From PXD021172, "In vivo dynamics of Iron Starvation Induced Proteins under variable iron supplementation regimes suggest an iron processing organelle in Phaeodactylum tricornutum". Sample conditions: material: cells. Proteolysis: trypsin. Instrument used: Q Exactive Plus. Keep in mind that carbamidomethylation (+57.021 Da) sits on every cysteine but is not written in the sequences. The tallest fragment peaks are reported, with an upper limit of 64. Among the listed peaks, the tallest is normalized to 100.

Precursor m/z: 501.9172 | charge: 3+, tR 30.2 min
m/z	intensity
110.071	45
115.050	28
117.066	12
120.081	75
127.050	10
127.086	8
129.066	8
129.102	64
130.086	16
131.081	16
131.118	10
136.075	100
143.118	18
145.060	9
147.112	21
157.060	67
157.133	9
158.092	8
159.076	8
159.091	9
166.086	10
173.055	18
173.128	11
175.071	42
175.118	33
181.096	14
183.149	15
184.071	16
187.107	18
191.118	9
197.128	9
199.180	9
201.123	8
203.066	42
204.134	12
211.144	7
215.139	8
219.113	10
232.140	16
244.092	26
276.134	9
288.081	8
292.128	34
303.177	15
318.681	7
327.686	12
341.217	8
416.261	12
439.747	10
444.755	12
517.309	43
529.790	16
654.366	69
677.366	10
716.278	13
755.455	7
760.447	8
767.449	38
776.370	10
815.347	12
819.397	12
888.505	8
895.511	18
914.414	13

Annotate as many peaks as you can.
136.075  Y immonium
654.366  y6
110.071  H immonium
517.309  y5
175.071  a2
203.066  b2
767.449  y7
292.128  internal YQ
175.118  y1
244.092  internal DGA
895.511  y8
173.055  internal DG
232.140  y2
529.790  y9^2
303.177  y3
416.261  y4
327.686  y6^2
439.747  y8-NH3^2
197.128  internal TL-H2O
145.060  internal DG-CO
215.139  internal TL
158.092  y1-NH3
288.081  internal DDG
129.066  internal GA
318.681  y6-H2O^2

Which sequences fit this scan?
SDDGAYQIHTLAGR
Confidence: fairly confident, 90%

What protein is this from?
diaminopimelate epimerase (PTTT1_LOCUS53138, A0A8J9XAB5), residues 141 to 154.

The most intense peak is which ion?
The peak at m/z 136.075 is assigned to Y immonium, which represents the immonium ion of tyrosine.

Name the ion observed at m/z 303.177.
The peak at m/z 303.177 belongs to y3, i.e. the last 3 residues (AGR), charge 1+.